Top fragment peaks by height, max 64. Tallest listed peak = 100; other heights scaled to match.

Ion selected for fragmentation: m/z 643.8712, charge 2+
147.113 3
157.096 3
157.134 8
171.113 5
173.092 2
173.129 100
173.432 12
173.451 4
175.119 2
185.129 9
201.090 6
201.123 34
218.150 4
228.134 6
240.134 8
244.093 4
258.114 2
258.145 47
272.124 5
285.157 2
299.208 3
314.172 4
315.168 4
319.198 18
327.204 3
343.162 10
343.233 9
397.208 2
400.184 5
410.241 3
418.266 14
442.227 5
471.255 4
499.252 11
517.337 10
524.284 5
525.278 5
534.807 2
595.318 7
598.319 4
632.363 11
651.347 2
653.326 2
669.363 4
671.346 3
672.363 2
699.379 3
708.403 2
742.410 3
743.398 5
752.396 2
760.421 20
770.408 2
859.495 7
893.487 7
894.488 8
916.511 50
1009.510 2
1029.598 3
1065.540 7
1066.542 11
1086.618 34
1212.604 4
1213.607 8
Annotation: 147.113 is y1, 218.150 is y2, 319.198 is y3, 418.266 is y4, 517.337 is y5, 632.363 is y6, 760.421 is y7, 859.495 is y8, 916.511 is y9, 1029.598 is y10, 1086.618 is y11, 201.123 is b2, 258.145 is b3, 770.408 is b8, 742.410 is y7-H2O, 743.398 is y7-NH3, 534.807 is y11-H2O²⁺, 240.134 is b3-H2O, 410.241 is b5-H2O, 752.396 is b8-H2O, 173.129 is a2, 157.096 is VG internal, 171.113 is GI internal, 173.092 is TA internal, 228.134 is VQ internal, 244.093 is QD internal, 285.157 is GVQ internal, 314.172 is DVV internal, 327.204 is VGIG internal, 343.162 is VQD internal, 400.184 is GVQD internal, 442.227 is VQDV internal
Top hit: TVGIGVQDVVTAK
How sure: secure, 99%
Could also be: none found
PTMs: none; Monoisotopic mass: 1285.7242 Da; Precursor mass error: +2.9 ppm; Explained intensity: 72%; Cleavages seen: 11 of 12; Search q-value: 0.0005; Neutral mass: 1285.728 Da

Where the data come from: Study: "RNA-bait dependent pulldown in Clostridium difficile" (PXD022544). Sample origin: Clostridioides difficile 630. Proteins were proteolysed with trypsin. Note that the data were acquired on Orbitrap Fusion with HCD fragmentation.